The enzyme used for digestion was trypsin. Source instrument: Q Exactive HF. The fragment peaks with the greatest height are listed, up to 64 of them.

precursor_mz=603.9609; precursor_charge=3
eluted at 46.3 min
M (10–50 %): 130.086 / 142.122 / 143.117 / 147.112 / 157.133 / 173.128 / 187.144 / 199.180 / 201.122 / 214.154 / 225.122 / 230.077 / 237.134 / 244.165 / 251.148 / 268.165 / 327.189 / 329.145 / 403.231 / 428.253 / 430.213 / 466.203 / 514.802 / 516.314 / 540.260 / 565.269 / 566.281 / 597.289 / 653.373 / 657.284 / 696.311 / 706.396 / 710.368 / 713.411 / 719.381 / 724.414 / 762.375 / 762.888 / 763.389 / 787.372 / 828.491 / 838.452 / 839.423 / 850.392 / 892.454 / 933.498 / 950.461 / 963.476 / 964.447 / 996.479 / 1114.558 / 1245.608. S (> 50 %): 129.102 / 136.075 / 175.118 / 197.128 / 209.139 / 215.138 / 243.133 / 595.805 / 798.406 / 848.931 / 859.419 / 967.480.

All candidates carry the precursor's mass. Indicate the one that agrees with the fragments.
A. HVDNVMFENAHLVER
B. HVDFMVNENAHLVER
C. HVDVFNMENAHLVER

A (HVDNVMFENAHLVER). Matched b and y ions: 15 for A, 10 for B and 10 for C.

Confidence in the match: 0.99
Peak identities: 175.118: y1, 209.139: a2, 967.480: y8, 653.373: y5, 237.134: b2, 565.269: b5, 516.314: y4, 1114.558: y9, 838.452: y7, 696.311: b6, 329.145: VDN internal, 327.189: y5++, 950.461: y8-NH3, 1245.608: y10, 403.231: y3, 724.414: y6, 706.396: y6-H2O, 787.372: y13++, 466.203: b4